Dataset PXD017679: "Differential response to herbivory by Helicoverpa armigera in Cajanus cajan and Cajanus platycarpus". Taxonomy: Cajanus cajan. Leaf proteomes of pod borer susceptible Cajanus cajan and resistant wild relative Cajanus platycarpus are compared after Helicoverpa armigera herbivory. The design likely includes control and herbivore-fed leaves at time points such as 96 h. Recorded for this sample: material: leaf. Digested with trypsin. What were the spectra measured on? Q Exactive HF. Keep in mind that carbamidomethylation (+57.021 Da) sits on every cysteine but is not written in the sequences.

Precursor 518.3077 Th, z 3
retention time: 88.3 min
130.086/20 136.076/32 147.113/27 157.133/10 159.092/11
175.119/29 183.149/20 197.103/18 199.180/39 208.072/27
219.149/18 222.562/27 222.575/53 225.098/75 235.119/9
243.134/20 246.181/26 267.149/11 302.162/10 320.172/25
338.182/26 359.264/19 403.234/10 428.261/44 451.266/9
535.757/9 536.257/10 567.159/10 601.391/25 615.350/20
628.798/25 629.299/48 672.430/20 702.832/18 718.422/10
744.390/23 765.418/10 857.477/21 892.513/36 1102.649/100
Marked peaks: 147.113: y1, 246.181: y2, 359.264: y3, 601.391: y5, 672.430: y6, 892.513: y8, 1102.649: y10, 451.266: b4, 718.422: b7, 130.086: y1-NH3, 199.180: a2, 320.172: LSH-H2O internal, 338.182: LSH internal, 615.350: PLGYAL internal, 136.076: immonium Y
Peptide call: LLSHPLGYALELVK
Estimated confidence: 0.99
Modifications: none | Formula: C74H121N17O19 | Error: -0.8 ppm | Explained intensity: 43% | Bonds covered: 8 of 13 | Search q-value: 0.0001